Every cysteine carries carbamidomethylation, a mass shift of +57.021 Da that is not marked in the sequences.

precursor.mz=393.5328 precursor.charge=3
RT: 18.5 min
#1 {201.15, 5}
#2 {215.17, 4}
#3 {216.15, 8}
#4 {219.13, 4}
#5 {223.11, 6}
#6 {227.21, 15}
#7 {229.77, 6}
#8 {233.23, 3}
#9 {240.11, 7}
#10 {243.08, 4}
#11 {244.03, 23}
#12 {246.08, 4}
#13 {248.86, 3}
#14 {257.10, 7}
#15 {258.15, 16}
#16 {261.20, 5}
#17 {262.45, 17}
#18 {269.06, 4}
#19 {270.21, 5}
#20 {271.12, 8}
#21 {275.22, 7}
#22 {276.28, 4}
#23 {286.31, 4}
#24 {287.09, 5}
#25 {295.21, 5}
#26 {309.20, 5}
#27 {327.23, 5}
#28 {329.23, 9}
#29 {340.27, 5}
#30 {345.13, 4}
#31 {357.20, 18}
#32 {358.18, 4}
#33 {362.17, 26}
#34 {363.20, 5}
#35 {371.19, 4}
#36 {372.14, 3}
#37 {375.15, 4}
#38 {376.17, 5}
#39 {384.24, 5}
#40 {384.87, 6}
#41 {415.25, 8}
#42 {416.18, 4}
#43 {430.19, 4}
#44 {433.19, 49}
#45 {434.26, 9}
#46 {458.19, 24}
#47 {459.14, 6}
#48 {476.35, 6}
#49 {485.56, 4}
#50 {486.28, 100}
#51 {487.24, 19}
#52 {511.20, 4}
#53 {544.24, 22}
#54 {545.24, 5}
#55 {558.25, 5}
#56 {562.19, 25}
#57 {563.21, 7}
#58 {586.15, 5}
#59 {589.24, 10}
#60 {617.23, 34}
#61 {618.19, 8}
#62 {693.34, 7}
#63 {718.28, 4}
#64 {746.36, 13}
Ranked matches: {"SRLEMEASQK": "near certain, 99%"}
Modified residues: none; Calculated mass: 1177.5761 Da; Mass error: +0.4 ppm; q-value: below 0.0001; Measured neutral mass: 1177.577 Da
Matched peaks:
| m/z | ion |
|---|---|
| 216.15 | a2 |
| 244.03 | b2 |
| 257.10 | y2-18 |
| 258.15 | y2-17 |
| 275.22 | y2 |
| 329.23 | a3 |
| 357.20 | b3 |
| 358.18 | b3 M+1 |
| 362.17 | y3 |
| 363.20 | y3 M+1 |
| 415.25 | y4-18 |
| 433.19 | y4 |
| 434.26 | y4 M+1 |
| 458.19 | a4 |
| 486.28 | b4 |
| 487.24 | b4 M+1 |
| 544.24 | y5-18 |
| 562.19 | y5 |
| 563.21 | y5 M+1 |
| 617.23 | b5 |
| 618.19 | b5 M+1 |
| 693.34 | y6 |
| 746.36 | b6 |

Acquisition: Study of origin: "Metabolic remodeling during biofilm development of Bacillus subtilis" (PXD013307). Sample source (organism): Bacillus subtilis subsp. subtilis NCIB 3610 = ATCC 6051 = DSM 10. Recorded for this sample: strain: NCIB 3610; material: pellicle biofilm cells; time: 32 h. The proteins underwent trypsin digestion. Spectra were acquired by HCD fragmentation. The fragment scans are low resolution (about ±0.5 m/z).